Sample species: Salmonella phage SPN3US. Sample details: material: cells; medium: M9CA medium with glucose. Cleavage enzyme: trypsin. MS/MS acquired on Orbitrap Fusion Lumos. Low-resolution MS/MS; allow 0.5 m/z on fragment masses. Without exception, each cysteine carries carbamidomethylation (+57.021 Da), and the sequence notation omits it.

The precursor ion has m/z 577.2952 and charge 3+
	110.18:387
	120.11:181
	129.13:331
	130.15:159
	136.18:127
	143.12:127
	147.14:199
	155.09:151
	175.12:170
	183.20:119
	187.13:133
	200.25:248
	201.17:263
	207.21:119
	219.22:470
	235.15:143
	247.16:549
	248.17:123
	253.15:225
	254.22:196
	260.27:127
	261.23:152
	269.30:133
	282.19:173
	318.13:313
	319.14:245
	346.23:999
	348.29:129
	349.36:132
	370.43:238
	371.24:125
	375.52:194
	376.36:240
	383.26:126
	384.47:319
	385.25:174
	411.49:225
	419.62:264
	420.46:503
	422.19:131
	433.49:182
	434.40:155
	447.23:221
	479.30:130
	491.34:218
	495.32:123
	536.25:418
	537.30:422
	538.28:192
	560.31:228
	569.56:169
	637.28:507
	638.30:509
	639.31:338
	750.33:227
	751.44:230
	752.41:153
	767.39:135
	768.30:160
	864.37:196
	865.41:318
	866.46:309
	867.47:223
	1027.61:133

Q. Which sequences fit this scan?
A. HDKLSDAVNLTGGSSTK - 0.99

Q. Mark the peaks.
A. imm. H at 110.18; y1-H2O at 129.13; y1 at 147.14; b2-H2O at 235.15; y2 at 248.17; b2 at 253.15; y3-NH3 at 318.13; b7²⁺ at 384.47; y4 at 422.19; y5 at 479.30; y6 at 536.25; y7 at 637.28; y8 or b7-NH3 at 750.33; b7 at 767.39; y9 at 864.37

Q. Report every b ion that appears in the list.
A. b2 and b7.

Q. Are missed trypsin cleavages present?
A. The number of missed sites is 1: after K3.